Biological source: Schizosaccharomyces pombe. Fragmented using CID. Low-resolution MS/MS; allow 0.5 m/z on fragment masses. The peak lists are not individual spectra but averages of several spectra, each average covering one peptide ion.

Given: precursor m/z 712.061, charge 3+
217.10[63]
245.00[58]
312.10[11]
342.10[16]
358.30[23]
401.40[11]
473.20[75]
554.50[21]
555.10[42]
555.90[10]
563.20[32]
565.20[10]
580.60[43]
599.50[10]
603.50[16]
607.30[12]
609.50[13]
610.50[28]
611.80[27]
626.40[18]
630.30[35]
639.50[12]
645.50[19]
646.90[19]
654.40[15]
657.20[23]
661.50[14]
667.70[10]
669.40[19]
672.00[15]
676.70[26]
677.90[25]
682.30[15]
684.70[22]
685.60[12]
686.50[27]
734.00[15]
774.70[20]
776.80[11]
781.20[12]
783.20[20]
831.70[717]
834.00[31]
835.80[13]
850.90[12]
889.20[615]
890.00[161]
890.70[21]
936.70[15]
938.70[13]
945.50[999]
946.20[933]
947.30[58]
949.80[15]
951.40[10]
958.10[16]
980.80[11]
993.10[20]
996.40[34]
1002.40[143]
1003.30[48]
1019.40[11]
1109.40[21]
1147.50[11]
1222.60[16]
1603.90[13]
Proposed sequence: MLLDPVGSVLLTNDGHAILR
Chance of being right: 99%
Runners-up: n/a
Modifications: none
Molecular formula: C94H160N26O28S
Calculated mass: 2133.1616 Da
Intensity explained: 57%
Bond coverage: 6 of 19
Source protein: T-complex protein 1 subunit gamma (cct3, O74341)
Location: 47-66
Organism: Schizosaccharomyces pombe
Residues the ladder does not order: P5-L10, T12-R20
Fragment ions: 996.40 (y9+); 1109.40 (y10+ +L); 831.70 (y16++); 889.20 (y17++ +D); 945.50 (y18++ +L); 1002.40 (y19++ +L); 245.00 (b2+ +ML); 358.30 (b3+ +L); 473.20 (b4+ +D); 993.10 (y19-H2O++); 217.10 (a2+)